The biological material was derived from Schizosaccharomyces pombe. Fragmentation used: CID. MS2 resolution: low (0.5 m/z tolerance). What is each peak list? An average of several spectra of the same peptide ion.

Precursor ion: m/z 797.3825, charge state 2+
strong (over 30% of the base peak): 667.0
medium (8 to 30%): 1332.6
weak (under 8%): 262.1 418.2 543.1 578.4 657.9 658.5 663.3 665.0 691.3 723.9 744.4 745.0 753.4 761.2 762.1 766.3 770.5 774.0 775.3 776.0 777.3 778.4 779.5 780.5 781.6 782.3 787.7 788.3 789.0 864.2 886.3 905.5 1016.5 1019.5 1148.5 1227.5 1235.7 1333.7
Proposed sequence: FNPSENDVLC[Carbamidomethyl]ASLK (confidence 0.99)
Modifications: carbamidomethylation on C10; Calculated mass: 1592.7505 Da; Intensity explained: 72%; Cleavages seen: 6 of 13
Labelled peaks: b_2+ at 262.1 | y_5+ at 578.4 | y_12-H2O++ at 657.9 | y_12++ at 667.0 | y_6+ at 691.3 | parent-H2O++ at 788.3 | y_8+ at 905.5 | y_9+ at 1019.5 | y_11+ at 1235.7 | y_12+ at 1332.6 | y_12+ isotope at 1333.7